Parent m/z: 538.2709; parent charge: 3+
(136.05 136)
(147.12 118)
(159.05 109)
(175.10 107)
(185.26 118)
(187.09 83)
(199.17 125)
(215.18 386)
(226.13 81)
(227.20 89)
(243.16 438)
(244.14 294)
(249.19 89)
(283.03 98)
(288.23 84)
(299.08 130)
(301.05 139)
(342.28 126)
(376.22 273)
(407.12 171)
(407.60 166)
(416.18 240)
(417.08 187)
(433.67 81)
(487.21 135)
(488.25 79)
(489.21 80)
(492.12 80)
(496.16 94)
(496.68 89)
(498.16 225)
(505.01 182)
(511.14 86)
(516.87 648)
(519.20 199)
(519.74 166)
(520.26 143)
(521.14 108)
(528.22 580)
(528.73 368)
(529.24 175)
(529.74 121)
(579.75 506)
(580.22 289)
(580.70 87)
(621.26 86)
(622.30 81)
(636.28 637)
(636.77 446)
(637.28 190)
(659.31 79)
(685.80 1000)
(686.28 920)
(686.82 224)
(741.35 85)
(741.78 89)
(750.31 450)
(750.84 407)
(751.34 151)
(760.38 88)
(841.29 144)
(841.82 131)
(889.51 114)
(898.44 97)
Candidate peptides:
#1 IEVLYEDEGFRSR	firm, 99%
Mods: none
Elemental formula: C71H109N19O24
Matched intensity: 33%
Backbone bonds with an ion: 9 of 12
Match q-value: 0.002
From protein: 26S proteasome non-ATPase regulatory subunit 1 (PSMD1, Q99460)
Taxon: Homo sapiens
Neutral mass: 1611.791 Da
Order not fixed by the main ion series: G9-S12
Annotation:
175.10	y1
376.22	y6++
433.67	y7++
498.16	y8++
579.75	y9++
636.28	y10++
685.80	y11++
750.31	y12++
243.16	b2
342.28	b3
496.16	b8++
489.21	y8-H2O++
215.18	a2
136.05	Imm-Y

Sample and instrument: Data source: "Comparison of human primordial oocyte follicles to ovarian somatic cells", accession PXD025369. Species: Homo sapiens. The sample: clinical group: ovarian surgery patients. Proteolytic enzyme: trypsin. These are HCD spectra acquired on Orbitrap Eclipse. The fragment scans are low resolution (about ±0.5 m/z).